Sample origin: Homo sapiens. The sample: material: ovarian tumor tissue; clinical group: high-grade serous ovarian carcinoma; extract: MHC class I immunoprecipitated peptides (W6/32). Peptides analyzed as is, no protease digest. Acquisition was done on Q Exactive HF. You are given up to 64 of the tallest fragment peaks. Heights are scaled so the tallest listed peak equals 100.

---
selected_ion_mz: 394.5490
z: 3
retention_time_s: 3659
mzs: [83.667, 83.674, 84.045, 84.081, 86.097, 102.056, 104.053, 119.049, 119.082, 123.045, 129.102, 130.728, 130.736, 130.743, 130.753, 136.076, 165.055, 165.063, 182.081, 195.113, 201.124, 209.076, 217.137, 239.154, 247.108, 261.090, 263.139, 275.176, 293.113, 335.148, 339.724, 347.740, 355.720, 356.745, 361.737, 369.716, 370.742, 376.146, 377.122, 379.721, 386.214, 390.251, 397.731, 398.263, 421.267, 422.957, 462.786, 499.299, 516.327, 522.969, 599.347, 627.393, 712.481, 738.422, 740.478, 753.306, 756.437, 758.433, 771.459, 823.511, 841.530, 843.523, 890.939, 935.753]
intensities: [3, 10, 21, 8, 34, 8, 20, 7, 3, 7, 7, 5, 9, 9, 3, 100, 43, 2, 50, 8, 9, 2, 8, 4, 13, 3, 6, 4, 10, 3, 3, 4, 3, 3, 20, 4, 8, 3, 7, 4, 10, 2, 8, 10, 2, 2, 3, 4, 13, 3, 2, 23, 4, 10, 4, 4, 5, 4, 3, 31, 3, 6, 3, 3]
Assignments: 182.081: y1, 386.214: b3, 499.299: b4, 627.393: b5, 740.478: b6, 370.742: b6²⁺, 293.113: y2-H2O, 361.737: b6-H2O²⁺, 712.481: a6, 261.090: int(ME), 84.045: immonium E-H2O, 84.081: immonium K-NH3, 86.097: immonium L/I, 102.056: immonium E, 104.053: immonium M, 136.076: immonium Y
Candidate sequences: {"TQRLKIMEY": "99%"}
PTMs: none; Precursor error: -1.9 ppm; Bonds covered: 5 of 8; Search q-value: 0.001; Neutral mass: 1180.625 Da; Order taken from the database: T1-R3, M7-E8